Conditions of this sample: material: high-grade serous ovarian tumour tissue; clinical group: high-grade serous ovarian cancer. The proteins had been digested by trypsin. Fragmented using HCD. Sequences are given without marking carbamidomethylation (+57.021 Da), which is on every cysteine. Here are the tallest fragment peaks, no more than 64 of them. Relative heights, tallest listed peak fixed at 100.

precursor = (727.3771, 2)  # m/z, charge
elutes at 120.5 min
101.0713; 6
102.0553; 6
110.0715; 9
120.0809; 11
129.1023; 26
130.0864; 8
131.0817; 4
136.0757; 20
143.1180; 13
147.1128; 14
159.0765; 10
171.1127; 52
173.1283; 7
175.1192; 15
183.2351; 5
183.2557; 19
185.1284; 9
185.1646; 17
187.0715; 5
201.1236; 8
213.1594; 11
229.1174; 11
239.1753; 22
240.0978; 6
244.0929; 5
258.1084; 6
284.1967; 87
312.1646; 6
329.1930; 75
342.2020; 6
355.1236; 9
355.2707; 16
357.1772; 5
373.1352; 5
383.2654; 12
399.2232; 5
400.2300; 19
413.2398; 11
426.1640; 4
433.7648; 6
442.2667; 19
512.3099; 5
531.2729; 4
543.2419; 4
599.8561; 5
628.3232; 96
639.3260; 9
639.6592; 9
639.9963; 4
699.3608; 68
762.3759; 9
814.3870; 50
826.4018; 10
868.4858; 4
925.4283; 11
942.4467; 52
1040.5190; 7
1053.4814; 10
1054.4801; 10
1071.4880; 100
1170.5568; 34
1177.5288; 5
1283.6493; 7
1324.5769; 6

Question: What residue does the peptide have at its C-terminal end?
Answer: Arginine, symbol R.

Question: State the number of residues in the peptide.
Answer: It has 14 residues.

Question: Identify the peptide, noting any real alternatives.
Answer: VALVEQDAPMAPGR
P(correct): 99%

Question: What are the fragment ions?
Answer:
- immonium Q, 101.07
- immonium E, 102.06
- a2, 143.12
- internal DA-28, 159.08
- b2, 171.11
- y1, 175.12
- internal AL, 185.13
- internal LV-28, 185.16
- internal DA, 187.07
- internal VE-28, 201.12
- internal LV, 213.16
- internal VE, 229.12
- internal EQ-18, 240.10
- internal QD, 244.09
- internal EQ, 258.11
- b3, 284.20
- y3-17, 312.16
- y3, 329.19
- internal LVE, 342.20
- internal EQD-18, 355.12
- a4, 355.27
- internal VEQ, 357.18
- internal EQD, 373.14
- b4, 383.27
- y4, 400.23
- internal ALVE, 413.24
- b5, 512.31
- y5, 531.27
- y6, 628.32
- y7, 699.36
- y8, 814.39
- y9, 942.45
- y10-18, 1053.48
- y10-18+i, 1054.48
- y10, 1071.49
- y11, 1170.56
- y12, 1283.65

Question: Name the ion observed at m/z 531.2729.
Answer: The ion y5 gives the peak at m/z 531.2729; it corresponds to the last 5 residues (MAPGR), charge 1+.

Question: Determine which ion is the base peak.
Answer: m/z 1071.4880 represents y10, namely the last 10 residues (EQDAPMAPGR), charge 1+.

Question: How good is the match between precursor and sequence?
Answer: m/z calculated: 727.3770. Resulting error: +0.1 ppm.

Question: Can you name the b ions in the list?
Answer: b2, b3, b4 and b5.